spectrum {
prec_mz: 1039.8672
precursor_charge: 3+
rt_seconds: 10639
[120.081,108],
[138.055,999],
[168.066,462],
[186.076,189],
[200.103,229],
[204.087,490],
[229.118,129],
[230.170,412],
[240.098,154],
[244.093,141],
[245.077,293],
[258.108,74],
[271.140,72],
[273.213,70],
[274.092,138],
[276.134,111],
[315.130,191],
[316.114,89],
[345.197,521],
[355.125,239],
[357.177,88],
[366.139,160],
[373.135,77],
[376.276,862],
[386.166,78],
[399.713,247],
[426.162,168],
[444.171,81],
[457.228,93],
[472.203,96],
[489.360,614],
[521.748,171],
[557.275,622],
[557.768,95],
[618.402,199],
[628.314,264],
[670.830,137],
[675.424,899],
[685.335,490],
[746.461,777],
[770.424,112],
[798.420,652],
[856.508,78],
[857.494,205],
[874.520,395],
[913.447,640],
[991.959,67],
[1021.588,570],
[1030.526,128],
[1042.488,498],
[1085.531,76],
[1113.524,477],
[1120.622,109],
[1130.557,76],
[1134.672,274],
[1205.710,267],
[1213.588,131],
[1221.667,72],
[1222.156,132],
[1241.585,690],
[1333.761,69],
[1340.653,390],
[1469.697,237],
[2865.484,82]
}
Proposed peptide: unassigned

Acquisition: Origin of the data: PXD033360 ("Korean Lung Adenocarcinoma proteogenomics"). The sample was sourced from Homo sapiens. Sample conditions: material: lung tissue; clinical group: never-smoker lung adenocarcinoma without EGFR or ALK alteration; extract: tryptic peptides, high-pH reversed-phase fraction, global proteome; fraction: 12. Cleavage enzyme: trypsin. Measured on Q Exactive (HCD).